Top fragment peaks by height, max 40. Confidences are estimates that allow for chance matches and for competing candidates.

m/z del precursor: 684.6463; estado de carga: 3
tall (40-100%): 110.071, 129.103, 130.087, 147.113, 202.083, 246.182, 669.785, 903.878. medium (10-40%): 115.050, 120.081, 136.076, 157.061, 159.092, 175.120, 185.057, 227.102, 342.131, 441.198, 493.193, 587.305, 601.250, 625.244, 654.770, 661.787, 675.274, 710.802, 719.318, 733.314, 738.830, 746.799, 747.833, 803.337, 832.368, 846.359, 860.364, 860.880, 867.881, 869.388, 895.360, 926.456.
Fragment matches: 147.113 y1, 246.182 y2, 587.305 y5, 747.833 y12++, 869.388 y14++, 202.083 b2, 733.314 b12++, 846.359 b14++, 903.878 b15++, 129.103 y1-H2O, 130.087 y1-NH3, 738.830 y12-H2O++, 832.368 y13-NH3++, 860.880 y14-NH3++, 185.057 b2-NH3, 675.274 b11-NH3++, 895.360 b15-NH3++, 227.102 int PE, 342.131 int PED, 441.198 int VPED, 110.071 immonium H, 120.081 immonium F, 136.076 immonium Y, 159.092 immonium W
Plausible peptides:
1. SNLGWPYEPFHVPEDVK with a potassium ion in place of a proton (+37.956 Da); the site is not settled: uncertain, 40%

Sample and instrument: Enzyme used for proteolysis: trypsin. The data were collected using HCD fragmentation.